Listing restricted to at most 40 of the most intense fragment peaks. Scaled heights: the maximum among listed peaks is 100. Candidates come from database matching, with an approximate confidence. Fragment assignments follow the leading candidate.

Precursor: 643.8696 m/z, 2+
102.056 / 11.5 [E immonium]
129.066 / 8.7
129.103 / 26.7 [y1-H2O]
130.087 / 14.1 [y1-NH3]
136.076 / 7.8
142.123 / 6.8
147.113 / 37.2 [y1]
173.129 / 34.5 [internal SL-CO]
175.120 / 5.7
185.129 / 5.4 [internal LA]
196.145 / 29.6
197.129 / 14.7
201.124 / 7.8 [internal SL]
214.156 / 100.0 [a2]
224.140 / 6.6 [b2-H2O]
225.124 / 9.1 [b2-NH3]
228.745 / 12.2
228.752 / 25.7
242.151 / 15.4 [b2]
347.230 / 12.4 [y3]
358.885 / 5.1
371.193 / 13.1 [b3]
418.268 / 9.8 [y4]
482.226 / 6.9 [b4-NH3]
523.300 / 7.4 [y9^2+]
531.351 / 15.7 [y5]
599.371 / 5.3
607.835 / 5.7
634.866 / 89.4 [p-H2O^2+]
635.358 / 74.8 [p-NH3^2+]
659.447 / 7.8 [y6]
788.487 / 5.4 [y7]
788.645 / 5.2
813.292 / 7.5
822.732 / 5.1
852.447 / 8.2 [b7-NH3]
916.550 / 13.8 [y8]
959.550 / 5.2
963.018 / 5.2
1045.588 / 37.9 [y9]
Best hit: QIEQEKLASLK (0.99)
Modifications: none; Mass error: +0.4 ppm; Matched intensity: 79%; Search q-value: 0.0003; Protein's organism: Mus musculus; Measured neutral mass: 1285.725 Da

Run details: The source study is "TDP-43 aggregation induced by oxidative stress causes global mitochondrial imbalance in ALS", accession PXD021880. The sample was obtained from Mus musculus. Digestion was done with trypsin. MS/MS acquired on Q Exactive HF. Note that fragments of known charge are reported as if singly charged.